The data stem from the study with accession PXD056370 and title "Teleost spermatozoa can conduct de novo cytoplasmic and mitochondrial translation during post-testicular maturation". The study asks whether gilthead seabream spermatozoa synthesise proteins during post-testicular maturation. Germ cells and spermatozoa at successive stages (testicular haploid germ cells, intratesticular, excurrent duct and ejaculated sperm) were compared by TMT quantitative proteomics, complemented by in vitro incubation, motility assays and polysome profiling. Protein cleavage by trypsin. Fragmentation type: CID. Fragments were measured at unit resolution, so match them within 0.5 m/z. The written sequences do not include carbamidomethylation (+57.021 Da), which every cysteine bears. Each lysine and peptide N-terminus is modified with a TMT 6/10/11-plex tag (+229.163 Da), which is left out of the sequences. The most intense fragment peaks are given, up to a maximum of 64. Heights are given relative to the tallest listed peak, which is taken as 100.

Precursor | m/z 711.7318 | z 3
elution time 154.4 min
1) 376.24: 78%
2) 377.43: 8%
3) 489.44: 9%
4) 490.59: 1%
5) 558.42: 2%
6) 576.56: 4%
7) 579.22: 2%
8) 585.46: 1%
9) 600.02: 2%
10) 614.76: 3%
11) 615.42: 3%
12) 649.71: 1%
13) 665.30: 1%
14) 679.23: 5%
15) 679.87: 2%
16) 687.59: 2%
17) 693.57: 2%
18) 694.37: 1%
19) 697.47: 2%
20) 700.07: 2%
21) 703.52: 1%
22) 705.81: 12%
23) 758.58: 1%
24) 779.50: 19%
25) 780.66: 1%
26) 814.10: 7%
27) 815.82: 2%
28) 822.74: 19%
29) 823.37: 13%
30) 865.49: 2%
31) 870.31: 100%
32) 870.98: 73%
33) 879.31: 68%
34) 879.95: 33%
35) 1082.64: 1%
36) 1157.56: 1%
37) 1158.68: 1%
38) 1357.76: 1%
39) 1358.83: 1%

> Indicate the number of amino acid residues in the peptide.
It contains 15 residues.

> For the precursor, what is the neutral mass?
Multiplying (m/z − 1.00728) by 3 gives a neutral mass of 2132.174 Da.

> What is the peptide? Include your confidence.
LQLIMEAEAEAESIK
P(correct): 99%

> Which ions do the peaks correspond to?
376.24	y1
377.43	y1+i
489.44	y2
490.59	y2+i
576.56	y3
614.76	b9^2
687.59	y4-H2O
697.47	b4
779.50	b12^2
814.10	b13-H2O^2
823.37	b13^2 or y13-H2O^2
870.31	b14-H2O^2
879.31	b14^2
1357.76	b10
1358.83	b10+i